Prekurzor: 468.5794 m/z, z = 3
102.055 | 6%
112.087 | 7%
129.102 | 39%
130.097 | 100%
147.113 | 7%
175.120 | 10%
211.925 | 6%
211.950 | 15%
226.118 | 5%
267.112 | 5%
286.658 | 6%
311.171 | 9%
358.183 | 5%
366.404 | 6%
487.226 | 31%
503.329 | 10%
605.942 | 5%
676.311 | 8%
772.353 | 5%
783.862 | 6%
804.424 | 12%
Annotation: y1 (147.113); y4 (503.329); y7 (804.424); b3 (358.183); b4 (487.226); b7 (772.353); y1-H2O (129.102); imm. E (102.055); imm. R-NH3 (112.087)
Candidates, best first: {"SRNEIGDETVRK": "confident"}
PTMs: none; Elemental formula: C56H98N20O22; Intensity explained: 41%; Bonds covered: 6 of 11; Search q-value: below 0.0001; Order not fixed by the main ion series: S1-N3, G6-D7, T9-R11

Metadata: Species of origin: Bacillus subtilis subsp. subtilis str. 168. Recorded for this sample: strain: 168. Proteins were subjected to digestion with trypsin. Acquired on Q Exactive.